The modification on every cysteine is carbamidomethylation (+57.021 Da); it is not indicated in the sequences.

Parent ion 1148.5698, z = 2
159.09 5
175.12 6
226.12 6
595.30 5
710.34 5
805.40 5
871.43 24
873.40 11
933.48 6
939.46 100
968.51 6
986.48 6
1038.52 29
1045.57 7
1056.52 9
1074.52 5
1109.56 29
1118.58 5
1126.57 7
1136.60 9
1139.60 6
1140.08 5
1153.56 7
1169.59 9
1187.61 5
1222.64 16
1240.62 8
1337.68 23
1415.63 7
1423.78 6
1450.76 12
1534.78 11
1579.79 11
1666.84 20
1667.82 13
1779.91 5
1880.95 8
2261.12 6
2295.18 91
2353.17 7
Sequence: WTQTLSELDLAVPFCVNFR
Probability correct: 0.99
Modified residues: only the fixed ones
Chemical formula: C105H158N26O30S
Cleavages seen: 11 of 18
Source protein: Nuclear migration protein nudC (NUDC, Q9Y266)
Position in protein: 174-192
Taxon: Homo sapiens
Order not shown by the fragments: W1-Q3, P13-F18
Fragment assignments:
159.09 5 imm(W)
175.12 6 y(1)
226.12 6 ?
595.30 5 ?
710.34 5 ?
805.40 5 ?
871.43 24 ?
873.40 11 ?
933.48 6 ?
939.46 100 y(7)
968.51 6 ?
986.48 6 ?
1038.52 29 y(8)
1045.57 7 ?
1056.52 9 b(9)-H2O
1074.52 5 b(9)
1109.56 29 y(9)
1118.58 5 ?
1126.57 7 ?
1136.60 9 ?
1139.60 6 prec-H2O^2+
1140.08 5 prec-NH3^2+
1153.56 7 ?
1169.59 9 b(10)-H2O
1187.61 5 b(10)
1222.64 16 y(10)
1240.62 8 b(11)-H2O
1337.68 23 y(11)
1415.63 7 ?
1423.78 6 ?
1450.76 12 y(12)
1534.78 11 ?
1579.79 11 y(13)
1666.84 20 y(14)
1667.82 13 ?
1779.91 5 y(15)
1880.95 8 y(16)
2261.12 6 ?
2295.18 91 ?
2353.17 7 ?

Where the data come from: The sample was sourced from Homo sapiens. Digestion: trypsin. Instrument for these spectra: Orbitrap Exploris 480. The software merged each recognised isotope cluster into one peak at charge 1.